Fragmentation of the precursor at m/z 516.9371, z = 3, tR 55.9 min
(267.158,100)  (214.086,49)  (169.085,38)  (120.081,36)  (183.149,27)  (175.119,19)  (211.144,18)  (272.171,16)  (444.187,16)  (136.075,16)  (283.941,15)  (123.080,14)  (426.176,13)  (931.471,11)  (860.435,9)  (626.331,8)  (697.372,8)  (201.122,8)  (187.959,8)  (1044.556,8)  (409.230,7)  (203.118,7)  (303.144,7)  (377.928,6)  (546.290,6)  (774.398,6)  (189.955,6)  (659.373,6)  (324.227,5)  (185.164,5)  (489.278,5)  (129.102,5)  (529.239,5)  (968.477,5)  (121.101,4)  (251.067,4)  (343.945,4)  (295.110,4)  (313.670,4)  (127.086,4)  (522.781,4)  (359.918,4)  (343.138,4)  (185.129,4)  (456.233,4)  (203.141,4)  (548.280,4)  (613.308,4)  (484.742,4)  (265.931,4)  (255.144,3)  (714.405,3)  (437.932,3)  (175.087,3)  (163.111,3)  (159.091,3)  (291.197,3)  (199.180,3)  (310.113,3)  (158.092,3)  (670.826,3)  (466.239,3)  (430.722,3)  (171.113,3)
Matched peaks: y1 = 175.119 | y4 = 489.278 | y5 = 626.331 | y5^2 = 313.670 | y6 = 697.372 | y7 = 860.435 | y7^2 = 430.722 | y8 = 931.471 | y8^2 = 466.239 | y9 = 1044.556 | y9^2 = 522.781 | b2 = 295.110 | y1-NH3 = 158.092 | int PLL = 324.227 | imm F = 120.081 | imm Y = 136.075
Likeliest peptide: FM(+15.99)PLLAYAHNTVR
Estimated confidence: 99%
Other possibilities: n/a
Modified residues: oxidation on M2 | Chemical formula: C71H109N19O18S | Calculated monoisotopic mass: 1547.7919 Da | Backbone bonds with an ion: 8 of 12 | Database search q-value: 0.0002 | Protein match: ubiquitinyl hydrolase 1 (PTSG_09392, F2UMH7) | Residues: 360-372 | Species: Salpingoeca rosetta | Residues the ladder does not order: F1-M2, P3-L4, N10-V12

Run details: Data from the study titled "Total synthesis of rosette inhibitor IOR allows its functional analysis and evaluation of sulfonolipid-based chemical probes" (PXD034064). Protein cleavage by trypsin.